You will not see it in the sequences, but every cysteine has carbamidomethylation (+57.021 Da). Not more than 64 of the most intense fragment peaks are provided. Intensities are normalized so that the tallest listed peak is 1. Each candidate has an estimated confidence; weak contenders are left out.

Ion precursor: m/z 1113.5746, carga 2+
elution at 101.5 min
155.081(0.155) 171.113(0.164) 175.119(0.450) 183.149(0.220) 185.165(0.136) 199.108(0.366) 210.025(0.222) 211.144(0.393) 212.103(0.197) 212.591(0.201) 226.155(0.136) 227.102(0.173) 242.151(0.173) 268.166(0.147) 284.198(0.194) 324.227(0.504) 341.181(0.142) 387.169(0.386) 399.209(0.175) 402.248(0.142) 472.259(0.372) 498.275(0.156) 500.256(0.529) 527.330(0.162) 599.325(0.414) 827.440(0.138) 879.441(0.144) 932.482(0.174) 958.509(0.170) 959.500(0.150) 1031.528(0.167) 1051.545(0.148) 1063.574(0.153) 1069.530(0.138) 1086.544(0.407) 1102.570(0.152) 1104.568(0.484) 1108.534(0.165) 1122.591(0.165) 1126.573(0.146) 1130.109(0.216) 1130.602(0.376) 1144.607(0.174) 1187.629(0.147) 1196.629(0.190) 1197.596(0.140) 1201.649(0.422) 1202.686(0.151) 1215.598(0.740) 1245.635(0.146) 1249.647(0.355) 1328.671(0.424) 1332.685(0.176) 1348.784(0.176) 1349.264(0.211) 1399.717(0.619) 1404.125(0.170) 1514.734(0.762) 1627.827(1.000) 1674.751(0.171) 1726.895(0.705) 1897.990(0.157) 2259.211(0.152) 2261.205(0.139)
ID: TPMGIVLDALEQQEEGINRL (99%)
Modified residues: none
Monoisotopic mass: 2225.1362 Da
Precursor mass error: -0.7 ppm
Explained intensity: 49%
From protein: PRA1 family protein 3 (ARL6IP5, O75915)
Protein's organism: Homo sapiens
Residues whose order the peaks leave open: T1-P2, M3-G4, Q13-I17, N18-L20
Peaks accounted for:
155.081(0.155)[unassigned] 171.113(0.164)[a2] 175.119(0.450)[unassigned] 183.149(0.220)[unassigned] 185.165(0.136)[unassigned] 199.108(0.366)[b2] 210.025(0.222)[unassigned] 211.144(0.393)[unassigned] 212.103(0.197)[unassigned] 212.591(0.201)[unassigned] 226.155(0.136)[unassigned] 227.102(0.173)[unassigned] 242.151(0.173)[unassigned] 268.166(0.147)[unassigned] 284.198(0.194)[unassigned] 324.227(0.504)[unassigned] 341.181(0.142)[unassigned] 387.169(0.386)[b4] 399.209(0.175)[unassigned] 402.248(0.142)[y3] 472.259(0.372)[a5] 498.275(0.156)[PMGIV internal] 500.256(0.529)[b5] 527.330(0.162)[unassigned] 599.325(0.414)[b6] 827.440(0.138)[b8] 879.441(0.144)[unassigned] 932.482(0.174)[unassigned] 958.509(0.170)[y8] 959.500(0.150)[unassigned] 1031.528(0.167)[unassigned] 1051.545(0.148)[unassigned] 1063.574(0.153)[unassigned] 1069.530(0.138)[y9-NH3] 1086.544(0.407)[y9] 1102.570(0.152)[unassigned] 1104.568(0.484)[prec-H2O++] 1108.534(0.165)[unassigned] 1122.591(0.165)[b11-H2O] 1126.573(0.146)[unassigned] 1130.109(0.216)[unassigned] 1130.602(0.376)[unassigned] 1144.607(0.174)[unassigned] 1187.629(0.147)[unassigned] 1196.629(0.190)[unassigned] 1197.596(0.140)[y10-H2O] 1201.649(0.422)[unassigned] 1202.686(0.151)[unassigned] 1215.598(0.740)[y10] 1245.635(0.146)[unassigned] 1249.647(0.355)[unassigned] 1328.671(0.424)[y11] 1332.685(0.176)[unassigned] 1348.784(0.176)[unassigned] 1349.264(0.211)[unassigned] 1399.717(0.619)[y12] 1404.125(0.170)[unassigned] 1514.734(0.762)[y13] 1627.827(1.000)[y14] 1674.751(0.171)[unassigned] 1726.895(0.705)[y15] 1897.990(0.157)[unassigned] 2259.211(0.152)[unassigned] 2261.205(0.139)[unassigned]

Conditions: Sample from Homo sapiens. The sample: material: lung tissue; clinical group: lung adenocarcinoma tumor; method: nanoLC-MS/MS, Q Exactive Plus, data-dependent, label-free. Fragmentation technique: HCD.